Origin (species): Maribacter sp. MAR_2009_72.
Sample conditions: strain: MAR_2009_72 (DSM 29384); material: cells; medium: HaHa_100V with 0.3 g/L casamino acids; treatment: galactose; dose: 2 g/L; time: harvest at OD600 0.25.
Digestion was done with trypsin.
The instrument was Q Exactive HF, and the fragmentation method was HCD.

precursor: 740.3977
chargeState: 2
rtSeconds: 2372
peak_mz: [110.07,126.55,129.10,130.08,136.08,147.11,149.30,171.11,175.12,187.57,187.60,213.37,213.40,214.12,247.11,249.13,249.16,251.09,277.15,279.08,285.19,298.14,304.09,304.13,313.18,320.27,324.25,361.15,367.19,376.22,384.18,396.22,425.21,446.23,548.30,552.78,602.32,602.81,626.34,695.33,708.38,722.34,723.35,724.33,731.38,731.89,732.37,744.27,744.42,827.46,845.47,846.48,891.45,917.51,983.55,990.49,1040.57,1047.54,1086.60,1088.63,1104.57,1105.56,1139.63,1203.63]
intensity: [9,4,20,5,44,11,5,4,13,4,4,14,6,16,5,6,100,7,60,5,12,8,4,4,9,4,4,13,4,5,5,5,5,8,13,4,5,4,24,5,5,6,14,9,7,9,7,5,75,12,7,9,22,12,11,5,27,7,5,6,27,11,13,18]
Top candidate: YIVGGVM(ox)PVNTSVK (confident)
Modified residues: oxidation on M7; Chemical formula: C66H110N16O20S; Calculated monoisotopic mass: 1478.7803 Da; Error: +0.4 ppm; Cleavages seen: 7 of 13; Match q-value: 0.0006; Observed mass: 1478.781 Da; Order taken from the database: Y1-I2, G5-V6, P8-V9, N10-V13
Peak labels: 129.10 -> y1-H2O; 130.08 -> y1-NH3; 136.08 -> Y immonium; 147.11 -> y1; 214.12 -> VN internal; 247.11 -> VM(ox) internal; 249.16 -> a2; 277.15 -> b2; 313.18 -> VGGV internal; 361.15 -> GGVM(ox) internal; 376.22 -> b3; 446.23 -> y8++; 548.30 -> y5; 552.78 -> y11++; 602.32 -> y12++; 731.38 -> prec-H2O++; 731.89 -> prec-NH3++; 744.42 -> y7; 827.46 -> y8-CH4SO; 891.45 -> y8; 983.55 -> y10-CH4SO; 1040.57 -> y11-CH4SO; 1047.54 -> y10; 1104.57 -> y11; 1139.63 -> y12-CH4SO; 1203.63 -> y12